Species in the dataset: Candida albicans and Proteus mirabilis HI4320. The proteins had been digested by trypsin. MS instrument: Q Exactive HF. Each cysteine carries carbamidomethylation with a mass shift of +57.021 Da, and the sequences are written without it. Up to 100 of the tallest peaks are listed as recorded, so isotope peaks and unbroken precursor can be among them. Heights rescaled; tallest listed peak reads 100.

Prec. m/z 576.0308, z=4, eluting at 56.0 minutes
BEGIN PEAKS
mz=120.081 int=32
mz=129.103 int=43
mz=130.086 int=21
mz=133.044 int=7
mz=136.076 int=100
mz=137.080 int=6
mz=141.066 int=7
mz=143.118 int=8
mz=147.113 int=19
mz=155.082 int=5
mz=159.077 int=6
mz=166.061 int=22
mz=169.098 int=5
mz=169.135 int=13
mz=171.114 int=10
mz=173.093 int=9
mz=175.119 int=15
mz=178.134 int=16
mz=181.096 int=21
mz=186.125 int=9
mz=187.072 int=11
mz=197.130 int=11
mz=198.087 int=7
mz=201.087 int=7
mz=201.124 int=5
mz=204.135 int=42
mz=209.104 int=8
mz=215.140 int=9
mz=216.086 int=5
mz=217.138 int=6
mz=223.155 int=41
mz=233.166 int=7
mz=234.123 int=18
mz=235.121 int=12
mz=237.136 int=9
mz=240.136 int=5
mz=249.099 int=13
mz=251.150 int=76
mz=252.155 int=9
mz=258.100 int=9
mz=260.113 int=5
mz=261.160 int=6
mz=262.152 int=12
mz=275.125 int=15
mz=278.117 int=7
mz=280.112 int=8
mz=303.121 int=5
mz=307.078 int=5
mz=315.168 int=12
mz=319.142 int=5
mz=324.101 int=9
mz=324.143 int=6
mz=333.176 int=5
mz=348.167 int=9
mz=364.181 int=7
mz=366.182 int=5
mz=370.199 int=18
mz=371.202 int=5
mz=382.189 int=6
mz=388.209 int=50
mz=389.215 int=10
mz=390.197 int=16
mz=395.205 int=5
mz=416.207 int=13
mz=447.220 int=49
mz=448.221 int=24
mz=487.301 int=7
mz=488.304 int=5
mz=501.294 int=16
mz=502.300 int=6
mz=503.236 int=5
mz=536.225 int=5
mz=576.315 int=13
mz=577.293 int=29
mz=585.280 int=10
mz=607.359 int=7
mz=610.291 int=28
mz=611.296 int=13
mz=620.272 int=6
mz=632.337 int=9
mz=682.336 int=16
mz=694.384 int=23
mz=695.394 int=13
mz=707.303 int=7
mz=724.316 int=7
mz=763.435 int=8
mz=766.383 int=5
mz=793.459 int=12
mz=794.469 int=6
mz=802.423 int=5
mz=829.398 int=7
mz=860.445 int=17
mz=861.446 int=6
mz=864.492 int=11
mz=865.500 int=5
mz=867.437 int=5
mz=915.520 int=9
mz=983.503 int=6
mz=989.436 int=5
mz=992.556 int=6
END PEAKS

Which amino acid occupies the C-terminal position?
The residue is lysine (K).

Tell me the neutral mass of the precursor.
Multiplying (m/z − 1.00728) by 4 gives a neutral mass of 2300.094 Da.

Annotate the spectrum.
147.113 y1 +K, 204.135 y2 +G, 333.176 y3 +E, 390.197 y4 +G, 447.220 y5 +G, 610.291 y6 +Y, 251.150 b2 +LH, 388.209 b3 +H, 501.294 b4 +I, 632.337 b5 +M, 860.445 b7 +LD, 129.103 y1-H2O, 130.086 y1-NH3, 186.125 y2-H2O, 315.168 y3-H2O, 707.303 y7-NH3, 370.199 b3-H2O, 223.155 a2, 159.077 int GE-CO, 187.072 int GE, 209.104 int HA, 275.125 int HH, 382.189 int HIM, 503.236 int DIHH, 133.044 imm(C(cam)), 136.076 imm(Y), 137.080 imm(Y) isotope, 252.155 b2 isotope, 371.202 b3-H2O isotope, 389.215 b3 isotope, 448.221 y5 isotope, 502.300 b4 isotope, 611.296 y6 isotope, 861.446 b7 isotope

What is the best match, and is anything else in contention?
LHHIMLDIHHACVNYGGEGK
Confidence in the match: 99%

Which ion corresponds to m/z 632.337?
m/z 632.337 is due to b5, that is, the first 5 residues (LHHIM), charge 1+.

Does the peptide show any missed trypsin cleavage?
Missed cleavages: none.

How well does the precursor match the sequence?
Theoretical m/z = 576.0308, thus error = -0.1 ppm.

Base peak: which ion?
m/z 136.076: imm(Y), the immonium ion of tyrosine.